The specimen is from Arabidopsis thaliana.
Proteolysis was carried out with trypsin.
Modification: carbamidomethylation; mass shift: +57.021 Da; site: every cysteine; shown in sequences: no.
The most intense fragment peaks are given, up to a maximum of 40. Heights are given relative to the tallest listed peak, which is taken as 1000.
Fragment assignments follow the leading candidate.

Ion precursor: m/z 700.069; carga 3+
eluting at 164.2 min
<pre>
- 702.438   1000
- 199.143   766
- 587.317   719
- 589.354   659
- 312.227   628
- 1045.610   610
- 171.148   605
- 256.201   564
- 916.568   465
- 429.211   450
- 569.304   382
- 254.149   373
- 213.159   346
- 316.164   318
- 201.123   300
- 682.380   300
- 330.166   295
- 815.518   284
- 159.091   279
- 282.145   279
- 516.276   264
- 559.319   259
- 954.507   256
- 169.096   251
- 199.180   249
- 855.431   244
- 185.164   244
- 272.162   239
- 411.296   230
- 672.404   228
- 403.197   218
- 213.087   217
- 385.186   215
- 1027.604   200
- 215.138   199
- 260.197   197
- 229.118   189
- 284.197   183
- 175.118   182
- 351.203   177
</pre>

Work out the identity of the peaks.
{"y2": 260.197, "y5": 589.354, "y6": 702.438, "y7": 815.518, "y8": 916.568, "y9": 1045.610, "b2": 199.143, "b3": 312.227, "b4": 411.296, "b9": 954.507, "y9-H2O": 1027.604, "a2": 171.148, "int VL-CO": 185.164, "int LS": 201.123, "int VL": 213.159, "int TL": 215.138, "int ID": 229.118, "int VET": 330.166}

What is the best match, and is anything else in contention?
VVLVIDEEGVETLLSELLK
Assignment confidence: confident

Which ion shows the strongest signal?
The peak at m/z 702.438 is the ion y6, which here means the last 6 residues (LSELLK), charge 1+.

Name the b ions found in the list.
b2, b3, b4 and b9.

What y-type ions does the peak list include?
y2, y5, y6, y7, y8 and y9.

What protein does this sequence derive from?
Protein ILITYHIA (ILA, F4I893), residues 2169 to 2187; the same sequence is also encoded elsewhere (other genes: 4).